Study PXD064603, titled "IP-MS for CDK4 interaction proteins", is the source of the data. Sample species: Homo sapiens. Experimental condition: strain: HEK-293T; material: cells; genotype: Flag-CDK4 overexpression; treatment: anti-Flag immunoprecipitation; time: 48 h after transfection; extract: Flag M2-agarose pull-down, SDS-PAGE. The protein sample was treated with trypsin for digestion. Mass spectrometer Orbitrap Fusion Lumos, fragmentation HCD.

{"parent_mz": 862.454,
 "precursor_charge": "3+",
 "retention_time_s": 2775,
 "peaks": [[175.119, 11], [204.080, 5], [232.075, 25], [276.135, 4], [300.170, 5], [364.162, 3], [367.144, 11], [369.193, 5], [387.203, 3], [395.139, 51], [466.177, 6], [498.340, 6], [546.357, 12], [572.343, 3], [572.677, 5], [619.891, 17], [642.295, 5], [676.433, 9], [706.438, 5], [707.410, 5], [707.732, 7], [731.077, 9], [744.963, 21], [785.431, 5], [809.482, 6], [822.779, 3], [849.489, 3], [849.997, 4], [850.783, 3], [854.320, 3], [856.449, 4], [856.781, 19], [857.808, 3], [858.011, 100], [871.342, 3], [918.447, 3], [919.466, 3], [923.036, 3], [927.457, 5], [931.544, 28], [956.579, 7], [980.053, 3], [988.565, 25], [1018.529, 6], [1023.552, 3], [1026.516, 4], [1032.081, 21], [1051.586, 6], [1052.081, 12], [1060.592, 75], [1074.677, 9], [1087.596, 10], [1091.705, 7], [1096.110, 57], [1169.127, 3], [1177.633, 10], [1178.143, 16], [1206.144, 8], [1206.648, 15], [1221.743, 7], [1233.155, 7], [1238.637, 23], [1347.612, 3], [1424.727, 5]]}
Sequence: C[+71.0371]GYAGSNFPEHIFPALVGRPIIR
Estimated confidence: 0.75
Also possible: something unlisted (prob. 0.25)
Labelled peaks:
y1	175.119
a2	204.080
b2	232.075
int PEH	364.162
a3	367.144
b3	395.139
b4	466.177
y4	498.340
y10++	546.357
y11++	619.891
y12++	676.433
y20+++	731.077
y13++	744.963
y21+++	785.431
y14++	809.482
y15-NH3++	849.489
y15-NH3++ 13C	849.997
b8-NH3	854.320
prec-H2O+++	856.449
prec-NH3+++	856.781
y15++	858.011
b8	871.342
y16-NH3++	923.036
y16++	931.544
y17-NH3++	980.053
y17++	988.565
y18++	1032.081
y19-H2O++	1051.586
y19-NH3++	1052.081
y19++	1060.592
y10-NH3	1074.677
y20-NH3++	1087.596
y10	1091.705
y20++	1096.110
y21-NH3++	1169.127
y21++	1177.633
y21++ 13C	1178.143
y11-NH3	1221.743